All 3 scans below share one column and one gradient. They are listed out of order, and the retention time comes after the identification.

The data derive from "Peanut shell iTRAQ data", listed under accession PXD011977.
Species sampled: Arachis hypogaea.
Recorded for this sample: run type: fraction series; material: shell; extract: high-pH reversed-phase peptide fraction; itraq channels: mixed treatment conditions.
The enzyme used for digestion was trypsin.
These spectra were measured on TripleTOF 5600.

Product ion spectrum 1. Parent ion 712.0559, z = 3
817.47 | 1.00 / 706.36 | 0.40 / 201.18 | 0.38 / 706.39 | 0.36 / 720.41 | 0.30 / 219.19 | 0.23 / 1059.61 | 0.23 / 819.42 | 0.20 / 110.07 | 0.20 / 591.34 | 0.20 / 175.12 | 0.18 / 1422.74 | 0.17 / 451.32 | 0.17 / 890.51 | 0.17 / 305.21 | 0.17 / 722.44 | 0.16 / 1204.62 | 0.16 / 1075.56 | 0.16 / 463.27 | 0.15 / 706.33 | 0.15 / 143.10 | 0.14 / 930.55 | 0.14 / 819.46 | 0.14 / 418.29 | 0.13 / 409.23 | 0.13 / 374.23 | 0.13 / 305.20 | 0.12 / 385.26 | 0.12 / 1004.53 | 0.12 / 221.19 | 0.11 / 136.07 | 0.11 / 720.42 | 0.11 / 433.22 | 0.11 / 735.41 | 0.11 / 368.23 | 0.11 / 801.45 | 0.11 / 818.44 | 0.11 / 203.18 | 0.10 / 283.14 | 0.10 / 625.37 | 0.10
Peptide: (itraq8)-SAQDIANAELPPTHPIR
P(correct): 0.99
Marked peaks:
110.07 → immonium H
175.12 → y1
305.21 → cleaved tag
368.23 → y3-NH3
385.26 → y3
409.23 → y7(2+)
433.22 → int PPTH
591.34 → b3
706.36 → b4
706.39 → precursor-NH3(3+)
720.42 → y6
801.45 → b5-H2O
817.47 → y7
819.46 → b5
890.51 → b6
930.55 → y8
1004.53 → b7
1059.61 → y9
1075.56 → b8
1204.62 → b9
RT (min): 16.9

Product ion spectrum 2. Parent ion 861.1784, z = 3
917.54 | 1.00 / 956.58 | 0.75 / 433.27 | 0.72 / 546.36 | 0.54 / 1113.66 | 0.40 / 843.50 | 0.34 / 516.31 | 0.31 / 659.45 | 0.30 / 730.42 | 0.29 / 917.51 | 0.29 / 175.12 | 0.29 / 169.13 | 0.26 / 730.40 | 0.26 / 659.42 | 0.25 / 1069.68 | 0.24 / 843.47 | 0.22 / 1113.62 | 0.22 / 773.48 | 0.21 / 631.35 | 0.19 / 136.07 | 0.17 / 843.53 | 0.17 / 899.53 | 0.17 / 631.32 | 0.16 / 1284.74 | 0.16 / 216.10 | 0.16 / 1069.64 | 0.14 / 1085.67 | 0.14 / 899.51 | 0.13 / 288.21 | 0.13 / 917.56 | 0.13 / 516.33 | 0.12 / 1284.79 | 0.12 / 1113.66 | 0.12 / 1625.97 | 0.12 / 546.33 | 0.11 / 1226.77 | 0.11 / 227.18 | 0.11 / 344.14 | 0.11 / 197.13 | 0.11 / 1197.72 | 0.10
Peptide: (itraq8)-QIINSGPVIASQLLLVDEVIR
P(correct): 0.99
Marked peaks:
175.12 → y1
197.13 → int PV
216.10 → int SQ
227.18 → int II
288.21 → y2
344.14 → int VDE
433.27 → b1
516.31 → y4
546.36 → b2
631.35 → y5
659.45 → b3
730.42 → y6
773.48 → b4
843.50 → y7
899.53 → b6-H2O
917.54 → b6
956.58 → y8
1069.68 → y9
1085.67 → a8
1113.66 → b8
1197.72 → y10
1284.74 → y11
1625.97 → b13
RT (min): 57.6

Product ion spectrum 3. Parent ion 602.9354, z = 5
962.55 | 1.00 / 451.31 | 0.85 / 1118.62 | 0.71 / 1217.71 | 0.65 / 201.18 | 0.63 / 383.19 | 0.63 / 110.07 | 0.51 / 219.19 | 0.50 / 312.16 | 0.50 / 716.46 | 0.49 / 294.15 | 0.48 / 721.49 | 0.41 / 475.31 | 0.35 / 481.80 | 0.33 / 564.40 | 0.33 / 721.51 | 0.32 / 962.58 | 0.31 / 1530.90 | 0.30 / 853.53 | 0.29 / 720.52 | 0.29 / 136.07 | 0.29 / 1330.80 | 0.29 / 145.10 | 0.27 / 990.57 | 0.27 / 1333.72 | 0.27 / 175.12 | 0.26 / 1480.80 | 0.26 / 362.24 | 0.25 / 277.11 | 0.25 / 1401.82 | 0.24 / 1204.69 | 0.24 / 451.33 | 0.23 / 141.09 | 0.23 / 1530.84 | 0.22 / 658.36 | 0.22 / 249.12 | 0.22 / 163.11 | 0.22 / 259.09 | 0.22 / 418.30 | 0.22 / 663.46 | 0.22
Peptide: (itraq8)-GILQHHQVIAEFEEIPEEK(itraq8)R
P(correct): 0.99
Marked peaks:
110.07 → immonium H
175.12 → y1
259.09 → int EE
362.24 → b1
475.31 → b2
658.36 → y8-H2O(2+)
716.46 → b4
853.53 → b5
962.55 → y5
962.58 → a6
990.57 → b6
1118.62 → b7
1204.69 → y7
1217.71 → b8
1330.80 → b9
1333.72 → y8
1401.82 → b10
1480.80 → y9
1530.84 → b11
RT (min): 24.0